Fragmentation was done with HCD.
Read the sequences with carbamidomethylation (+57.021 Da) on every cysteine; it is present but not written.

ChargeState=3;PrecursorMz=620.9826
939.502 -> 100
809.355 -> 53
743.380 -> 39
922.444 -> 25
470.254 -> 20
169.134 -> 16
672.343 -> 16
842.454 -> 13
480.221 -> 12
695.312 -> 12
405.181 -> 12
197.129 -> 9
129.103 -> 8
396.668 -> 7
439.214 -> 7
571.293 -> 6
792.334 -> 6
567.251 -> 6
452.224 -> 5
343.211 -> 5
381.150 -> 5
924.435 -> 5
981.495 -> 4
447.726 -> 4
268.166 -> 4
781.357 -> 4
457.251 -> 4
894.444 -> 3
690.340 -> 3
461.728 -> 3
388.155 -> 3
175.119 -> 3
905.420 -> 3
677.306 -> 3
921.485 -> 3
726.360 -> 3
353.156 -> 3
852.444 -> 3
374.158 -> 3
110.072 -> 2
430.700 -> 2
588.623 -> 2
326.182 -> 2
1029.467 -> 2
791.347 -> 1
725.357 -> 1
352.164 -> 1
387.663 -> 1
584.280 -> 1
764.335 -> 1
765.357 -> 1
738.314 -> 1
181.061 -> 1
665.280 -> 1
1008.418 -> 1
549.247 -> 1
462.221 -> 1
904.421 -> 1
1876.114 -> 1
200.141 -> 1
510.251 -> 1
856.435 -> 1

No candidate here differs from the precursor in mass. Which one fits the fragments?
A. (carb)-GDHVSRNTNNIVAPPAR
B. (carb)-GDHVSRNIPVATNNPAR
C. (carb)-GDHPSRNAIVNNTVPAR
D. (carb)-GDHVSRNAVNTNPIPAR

Answer B: (carb)-GDHVSRNIPVATNNPAR. In terms of matched b and y ions, the counts are 5 for A, 15 for B, 2 for C and 5 for D.

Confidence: good
Peak labels: H immonium at 110.072, internal PV-CO at 169.134, y1 at 175.119, internal PV at 197.129, internal PVA at 268.166, y3-NH3 at 326.182, y3 at 343.211, internal DHV at 352.164, b7-NH3++ at 396.668, b7++ at 405.181, y4 at 457.251, b8++ at 461.728, y9++ at 470.254, b9++ at 510.251, y5 at 571.293, y6 at 672.343, b6-H2O at 677.306, b6 at 695.312, y7-H2O at 725.357, y7-NH3 at 726.360, y7 at 743.380, b7-H2O at 791.347, b7-NH3 at 792.334, b7 at 809.355, y8 at 842.454, b8-NH3 at 905.420, y9-H2O at 921.485, b8 at 922.444, y9 at 939.502